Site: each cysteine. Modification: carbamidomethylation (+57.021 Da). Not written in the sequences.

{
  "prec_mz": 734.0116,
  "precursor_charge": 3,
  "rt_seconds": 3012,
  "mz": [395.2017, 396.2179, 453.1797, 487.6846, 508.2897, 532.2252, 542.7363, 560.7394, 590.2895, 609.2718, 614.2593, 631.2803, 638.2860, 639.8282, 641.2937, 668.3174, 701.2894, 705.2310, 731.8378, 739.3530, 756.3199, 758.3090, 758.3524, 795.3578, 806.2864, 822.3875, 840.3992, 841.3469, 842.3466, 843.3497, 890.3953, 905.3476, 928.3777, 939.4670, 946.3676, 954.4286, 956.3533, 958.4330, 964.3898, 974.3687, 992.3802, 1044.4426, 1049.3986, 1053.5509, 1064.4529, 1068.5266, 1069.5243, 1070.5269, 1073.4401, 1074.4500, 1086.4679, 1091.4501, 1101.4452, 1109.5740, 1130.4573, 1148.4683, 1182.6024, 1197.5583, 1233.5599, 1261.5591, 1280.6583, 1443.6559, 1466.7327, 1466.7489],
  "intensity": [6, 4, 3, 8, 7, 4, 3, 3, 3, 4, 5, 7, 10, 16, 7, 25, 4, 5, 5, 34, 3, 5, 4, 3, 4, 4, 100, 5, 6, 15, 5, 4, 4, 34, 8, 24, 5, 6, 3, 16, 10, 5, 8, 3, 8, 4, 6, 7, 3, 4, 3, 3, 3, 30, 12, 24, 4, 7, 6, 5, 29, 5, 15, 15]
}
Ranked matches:
  VTM(ox)EHSGM(ox)SVGLVTACLYGR: 0.99
Mods: oxidation on M3 and oxidation on M8 | Elemental formula: C91H150N26O31S3 | Bond coverage: 13 of 19 | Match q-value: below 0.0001 | Order taken from the database: V1-H5, Y18-R20
Marked peaks: [(395.2017, "y3"), (453.1797, "b8²⁺"), (487.6846, "b9-H2O²⁺"), (508.2897, "y4"), (614.2593, "b5"), (631.2803, "b12²⁺"), (639.8282, "y12-NH3²⁺"), (668.3174, "y5"), (701.2894, "b6"), (739.3530, "y6"), (758.3090, "b7"), (822.3875, "y7-H2O"), (840.3992, "y7"), (841.3469, "b8-CH4SO"), (905.3476, "b8"), (928.3777, "b9-CH4SO"), (939.4670, "y8"), (964.3898, "a9"), (974.3687, "b9-H2O"), (992.3802, "b9"), (1073.4401, "b10-H2O"), (1074.4500, "b10-H2O iso1"), (1091.4501, "b10"), (1109.5740, "y10"), (1130.4573, "b11-H2O"), (1148.4683, "b11"), (1197.5583, "b12-CH4SO"), (1233.5599, "a12"), (1261.5591, "b12"), (1443.6559, "b14-H2O")]

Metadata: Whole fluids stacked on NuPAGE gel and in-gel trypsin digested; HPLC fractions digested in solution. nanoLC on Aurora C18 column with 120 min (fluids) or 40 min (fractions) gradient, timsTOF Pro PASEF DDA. The enzyme used for digestion was trypsin. Instrument: timsTOF Pro.